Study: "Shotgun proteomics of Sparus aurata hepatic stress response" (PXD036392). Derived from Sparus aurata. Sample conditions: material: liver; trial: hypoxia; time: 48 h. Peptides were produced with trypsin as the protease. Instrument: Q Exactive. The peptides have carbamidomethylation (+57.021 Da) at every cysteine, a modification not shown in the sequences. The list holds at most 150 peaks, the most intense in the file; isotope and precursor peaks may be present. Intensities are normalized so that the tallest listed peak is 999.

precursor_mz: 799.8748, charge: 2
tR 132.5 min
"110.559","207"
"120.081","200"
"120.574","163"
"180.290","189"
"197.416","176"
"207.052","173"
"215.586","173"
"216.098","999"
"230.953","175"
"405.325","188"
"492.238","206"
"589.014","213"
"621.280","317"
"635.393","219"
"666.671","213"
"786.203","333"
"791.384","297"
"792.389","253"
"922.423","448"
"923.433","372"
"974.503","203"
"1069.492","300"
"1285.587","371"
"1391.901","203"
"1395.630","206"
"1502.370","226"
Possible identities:
- SQVTNFMGIEWMR (prob. 0.99)
PTMs: none; Formula: C70H107N19O20S2; Precursor error: -1.9 ppm; Cleavages seen: 6 of 12; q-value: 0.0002; Source protein: Glycine amidinotransferase (GATM, A0A671XX23); Organism: Sparus aurata; Neutral mass: 1597.735 Da; Residues whose order the peaks leave open: S1-Q2, V3-N5, G8-I9, W11-R13
Identified fragments: 120.081 is imm(F), 216.098 is b2, 492.238 is y3, 621.280 is y4, 791.384 is y6, 792.389 is y6 13C, 922.423 is y7, 923.433 is y7 13C, 1069.492 is y8